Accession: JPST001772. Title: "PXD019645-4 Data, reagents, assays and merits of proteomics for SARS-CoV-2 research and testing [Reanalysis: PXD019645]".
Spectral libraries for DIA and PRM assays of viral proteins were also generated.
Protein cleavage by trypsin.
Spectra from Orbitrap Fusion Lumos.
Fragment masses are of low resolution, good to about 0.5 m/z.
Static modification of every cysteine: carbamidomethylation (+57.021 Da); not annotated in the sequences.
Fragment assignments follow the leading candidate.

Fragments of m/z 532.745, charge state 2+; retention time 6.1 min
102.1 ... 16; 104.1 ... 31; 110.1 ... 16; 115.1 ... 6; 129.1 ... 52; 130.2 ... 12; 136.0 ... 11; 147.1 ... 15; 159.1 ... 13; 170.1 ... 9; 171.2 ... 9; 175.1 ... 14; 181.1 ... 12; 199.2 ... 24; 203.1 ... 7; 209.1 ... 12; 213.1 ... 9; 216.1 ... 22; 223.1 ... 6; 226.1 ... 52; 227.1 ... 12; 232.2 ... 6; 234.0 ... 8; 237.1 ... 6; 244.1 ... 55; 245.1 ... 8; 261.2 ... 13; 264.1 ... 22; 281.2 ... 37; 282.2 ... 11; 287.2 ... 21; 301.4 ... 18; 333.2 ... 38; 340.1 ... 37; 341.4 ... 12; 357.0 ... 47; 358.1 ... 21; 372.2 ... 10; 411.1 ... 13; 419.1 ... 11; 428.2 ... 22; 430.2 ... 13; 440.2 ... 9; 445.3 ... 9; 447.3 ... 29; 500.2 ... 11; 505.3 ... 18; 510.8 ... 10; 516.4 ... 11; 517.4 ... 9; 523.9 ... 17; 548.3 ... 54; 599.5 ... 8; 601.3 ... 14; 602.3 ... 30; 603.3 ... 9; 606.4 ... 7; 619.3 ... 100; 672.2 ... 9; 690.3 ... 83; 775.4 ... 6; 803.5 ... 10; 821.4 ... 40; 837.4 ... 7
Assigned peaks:
102.1: a1
104.1: M immonium
129.1: y1-H2O
147.1: y1
159.1: W immonium
216.1: a2
226.1: b2-H2O
244.1: b2
333.2: y2
357.0: b3-H2O
428.2: b4-H2O
430.2: y3-NH3
447.3: y3
500.2: b5-NH3
523.9: parent-H2O(2+)
548.3: y4
601.3: y5-H2O or b6-NH3
619.3: y5
690.3: y6
821.4: y7
Potential peptides:
  ENMAATNWK, probability 99%
Modifications: none | Formula: C45H69N13O15S | Calculated monoisotopic mass: 1063.4757 Da | Explained intensity: 56% | Backbone bonds with an ion: 7 of 8 | Neutral mass: 1063.475 Da